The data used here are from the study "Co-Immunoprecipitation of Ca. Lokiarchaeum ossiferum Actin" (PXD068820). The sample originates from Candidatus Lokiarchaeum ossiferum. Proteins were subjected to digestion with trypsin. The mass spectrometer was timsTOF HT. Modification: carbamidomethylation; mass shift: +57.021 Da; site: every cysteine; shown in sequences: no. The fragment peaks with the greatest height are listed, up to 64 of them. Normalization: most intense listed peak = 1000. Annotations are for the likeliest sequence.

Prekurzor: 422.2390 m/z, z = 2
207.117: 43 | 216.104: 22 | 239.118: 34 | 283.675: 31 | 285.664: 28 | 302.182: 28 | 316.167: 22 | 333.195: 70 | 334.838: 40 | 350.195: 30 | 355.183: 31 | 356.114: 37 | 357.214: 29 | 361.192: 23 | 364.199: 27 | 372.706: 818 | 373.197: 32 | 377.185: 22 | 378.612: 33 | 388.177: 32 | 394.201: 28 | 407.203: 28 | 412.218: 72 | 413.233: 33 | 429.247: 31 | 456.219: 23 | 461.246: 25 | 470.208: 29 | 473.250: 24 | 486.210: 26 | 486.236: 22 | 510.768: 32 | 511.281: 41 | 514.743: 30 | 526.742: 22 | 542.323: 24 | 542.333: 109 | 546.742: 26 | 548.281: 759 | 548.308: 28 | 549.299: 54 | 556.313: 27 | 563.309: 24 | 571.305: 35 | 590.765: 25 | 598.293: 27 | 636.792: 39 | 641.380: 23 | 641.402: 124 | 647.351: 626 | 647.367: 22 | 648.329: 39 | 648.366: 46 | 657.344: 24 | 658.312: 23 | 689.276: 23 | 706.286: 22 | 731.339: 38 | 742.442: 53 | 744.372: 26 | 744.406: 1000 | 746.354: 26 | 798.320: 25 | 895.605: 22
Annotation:
y2: 333.195
y3: 461.246
y4: 548.281
y5: 647.351
y6: 744.406
y6(2+): 372.706
b5: 511.281
y2-NH3: 316.167
y6-NH3(2+): 364.199
precursor-H2O(2+): 413.233
internal-PVSQ: 412.218
Plausible peptides:
- VPVSQWK 95%
Calculated mass: 842.4650 Da | Precursor error: -1.9 ppm | Explained intensity: 67% | Bonds covered: 5 of 6 | Source protein: Carboxypeptidase regulatory-like domain-containing protein (NEF87_003374, A0ABY6HX02) | Residues: 228-234 | Observed mass: 842.463 Da | Residues whose order the peaks leave open: W6-K7